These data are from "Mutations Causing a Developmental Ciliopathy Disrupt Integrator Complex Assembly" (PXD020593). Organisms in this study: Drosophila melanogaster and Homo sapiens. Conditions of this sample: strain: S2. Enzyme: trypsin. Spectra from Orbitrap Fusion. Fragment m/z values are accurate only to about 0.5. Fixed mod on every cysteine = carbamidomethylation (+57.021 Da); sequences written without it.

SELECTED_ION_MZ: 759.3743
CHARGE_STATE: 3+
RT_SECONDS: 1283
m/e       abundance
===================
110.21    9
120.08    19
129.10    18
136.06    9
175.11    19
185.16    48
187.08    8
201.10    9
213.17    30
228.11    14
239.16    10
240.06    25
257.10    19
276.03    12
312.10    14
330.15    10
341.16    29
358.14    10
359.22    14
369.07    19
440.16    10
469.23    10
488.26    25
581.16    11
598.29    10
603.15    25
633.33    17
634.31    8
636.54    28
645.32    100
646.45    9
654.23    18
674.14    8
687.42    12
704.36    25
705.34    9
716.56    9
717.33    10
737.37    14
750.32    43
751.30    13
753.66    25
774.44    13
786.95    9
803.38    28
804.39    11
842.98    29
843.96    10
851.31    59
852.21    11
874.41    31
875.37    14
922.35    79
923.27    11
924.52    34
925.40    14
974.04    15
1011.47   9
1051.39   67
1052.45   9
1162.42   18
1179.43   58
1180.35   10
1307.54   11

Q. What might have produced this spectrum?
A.
- ESIVYHDGSNYHAVAPLTFR - 0.99

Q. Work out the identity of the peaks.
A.
m/z 110.21: immonium H
m/z 120.08: immonium F
m/z 136.06: immonium Y
m/z 175.11: y1+
m/z 312.10: b3-H2O+
m/z 330.15: b3+
m/z 581.16: b16+++
m/z 633.33: y5+ or b11++
m/z 645.32: y11++
m/z 687.42: y6-NH3+ or y18+++
m/z 704.36: y6+
m/z 705.34: y6+ iso1
m/z 717.33: y13++
m/z 737.37: b13++
m/z 753.66: parent-H2O+++
m/z 774.44: y14++
m/z 786.95: b14++
m/z 803.38: y7+
m/z 804.39: y7+ iso1
m/z 842.98: y15++
m/z 874.41: y8+
m/z 875.37: y8+ iso1
m/z 924.52: y16++
m/z 974.04: y17++
m/z 1011.47: y9+
m/z 1051.39: b19++